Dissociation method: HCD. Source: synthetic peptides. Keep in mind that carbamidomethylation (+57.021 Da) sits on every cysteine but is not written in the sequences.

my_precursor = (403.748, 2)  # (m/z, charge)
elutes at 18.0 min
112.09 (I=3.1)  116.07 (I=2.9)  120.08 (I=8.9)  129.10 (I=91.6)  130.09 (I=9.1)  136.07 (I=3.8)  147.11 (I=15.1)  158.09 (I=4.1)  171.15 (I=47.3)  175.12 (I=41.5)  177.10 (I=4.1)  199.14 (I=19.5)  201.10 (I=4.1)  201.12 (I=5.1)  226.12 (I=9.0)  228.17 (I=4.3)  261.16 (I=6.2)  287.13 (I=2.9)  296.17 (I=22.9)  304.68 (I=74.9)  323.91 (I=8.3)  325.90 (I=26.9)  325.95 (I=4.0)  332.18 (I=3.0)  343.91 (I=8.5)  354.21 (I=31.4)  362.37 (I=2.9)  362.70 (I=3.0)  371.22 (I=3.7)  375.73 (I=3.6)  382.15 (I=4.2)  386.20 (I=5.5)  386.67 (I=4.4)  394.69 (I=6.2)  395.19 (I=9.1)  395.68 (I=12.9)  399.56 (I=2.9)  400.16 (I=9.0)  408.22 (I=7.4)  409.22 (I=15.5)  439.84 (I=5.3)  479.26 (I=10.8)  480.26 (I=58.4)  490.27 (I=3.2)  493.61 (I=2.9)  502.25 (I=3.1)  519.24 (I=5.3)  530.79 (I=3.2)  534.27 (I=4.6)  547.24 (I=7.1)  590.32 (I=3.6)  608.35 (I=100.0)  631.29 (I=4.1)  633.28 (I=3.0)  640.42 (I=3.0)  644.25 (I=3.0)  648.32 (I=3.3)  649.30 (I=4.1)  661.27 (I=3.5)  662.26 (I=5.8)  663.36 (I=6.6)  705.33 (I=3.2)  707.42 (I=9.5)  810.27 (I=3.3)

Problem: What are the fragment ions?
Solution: 112.09 R-17 immonium | 120.08 F immonium | 158.09 y1-17 | 171.15 a2 | 175.12 y1 | 199.14 b2 | 228.17 internal VK | 296.17 y5-17^2+ | 304.68 y5^2+ | 354.21 y6^2+ | 409.22 y3 | 480.26 y4 | 608.35 y5 | 707.42 y6

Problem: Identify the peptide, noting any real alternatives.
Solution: {"VVKASFR": 0.98}

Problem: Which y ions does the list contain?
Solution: y1, y3, y4, y5 and y6.

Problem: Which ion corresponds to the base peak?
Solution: The ion y5 accounts for m/z 608.35: the last 5 residues (KASFR), charge 1+.

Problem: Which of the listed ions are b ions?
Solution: b2.